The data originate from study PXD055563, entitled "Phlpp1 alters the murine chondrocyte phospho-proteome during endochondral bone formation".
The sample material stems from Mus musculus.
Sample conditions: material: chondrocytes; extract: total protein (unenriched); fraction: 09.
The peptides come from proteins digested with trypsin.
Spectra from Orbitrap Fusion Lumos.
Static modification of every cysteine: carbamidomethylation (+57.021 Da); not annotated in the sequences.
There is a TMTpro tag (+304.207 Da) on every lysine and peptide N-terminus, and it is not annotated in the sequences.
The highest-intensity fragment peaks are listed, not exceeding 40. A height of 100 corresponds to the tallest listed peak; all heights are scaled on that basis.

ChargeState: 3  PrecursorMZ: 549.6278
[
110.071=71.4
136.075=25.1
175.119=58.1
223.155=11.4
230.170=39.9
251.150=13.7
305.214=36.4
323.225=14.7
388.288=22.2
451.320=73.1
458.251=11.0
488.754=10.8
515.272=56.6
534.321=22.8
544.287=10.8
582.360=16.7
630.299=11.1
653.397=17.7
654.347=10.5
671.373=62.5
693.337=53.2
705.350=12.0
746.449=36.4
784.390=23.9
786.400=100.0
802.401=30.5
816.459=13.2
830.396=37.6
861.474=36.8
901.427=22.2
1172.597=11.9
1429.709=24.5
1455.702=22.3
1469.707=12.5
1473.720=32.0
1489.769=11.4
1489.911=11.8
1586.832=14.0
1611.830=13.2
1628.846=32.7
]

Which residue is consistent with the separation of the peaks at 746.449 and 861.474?
Gap: 115.025 | Match: aspartate (D) | Residue mass: 115.027

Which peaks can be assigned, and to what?
175.119 is y1, 458.251 is y3, 515.272 is y4, 671.373 is y5, 786.400 is y6, 901.427 is y7, 746.449 is b4, 861.474 is b5, 488.754 is b6^2+, 654.347 is y5-17, 1172.597 is b8-17, 305.214 is tag ion

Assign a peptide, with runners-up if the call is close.
1. RGLDDDRGPWR (firm, 99%)

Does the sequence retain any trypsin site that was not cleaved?
2 altogether: after R1 and R7.

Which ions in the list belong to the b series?
b4, b5 and b6.

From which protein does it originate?
Eukaryotic translation initiation factor 3 subunit A (Eif3a, P23116), residues 1081 to 1091.